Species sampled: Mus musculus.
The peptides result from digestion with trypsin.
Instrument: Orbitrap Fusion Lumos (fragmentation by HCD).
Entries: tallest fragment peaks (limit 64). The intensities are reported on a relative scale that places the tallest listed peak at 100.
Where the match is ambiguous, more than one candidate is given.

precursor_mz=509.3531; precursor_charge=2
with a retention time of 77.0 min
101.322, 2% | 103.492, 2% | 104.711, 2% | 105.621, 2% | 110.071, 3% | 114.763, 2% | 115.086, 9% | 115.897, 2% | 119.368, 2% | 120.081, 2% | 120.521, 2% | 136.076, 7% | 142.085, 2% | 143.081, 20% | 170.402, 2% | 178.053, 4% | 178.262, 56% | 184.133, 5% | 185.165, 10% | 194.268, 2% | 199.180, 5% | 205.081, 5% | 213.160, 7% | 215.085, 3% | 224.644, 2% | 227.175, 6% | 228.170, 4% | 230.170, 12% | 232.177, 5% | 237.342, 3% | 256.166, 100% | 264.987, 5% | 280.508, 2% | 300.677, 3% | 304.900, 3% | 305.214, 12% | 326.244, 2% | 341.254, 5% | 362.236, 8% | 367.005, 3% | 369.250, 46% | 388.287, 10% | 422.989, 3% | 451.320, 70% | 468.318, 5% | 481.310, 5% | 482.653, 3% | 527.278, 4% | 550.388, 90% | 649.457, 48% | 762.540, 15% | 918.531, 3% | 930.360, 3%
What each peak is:
y1	451.320
y2	550.388
y3	649.457
y4	762.540
b3	256.166
b4	369.250
b5	468.318
a3	228.170
a4	341.254
internal AA-CO	115.086
internal AA	143.081
internal IV-CO	185.165
internal IV	213.160
intact tag	305.214
Proposed sequence: IAAIVVK[TMTpro] 85% / anything else 15%
Modified residues: a TMTpro tag on K7
Molecular formula: C42[13C]7H89N9[15N]2O11
Share of listed intensity explained: 70%
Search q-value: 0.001
Protein: Tight junction protein 2 (Tjp2, Q9Z0U1)
Location: 88-94
Neutral mass: 1016.692 Da
Residues the ladder does not order: I1-A3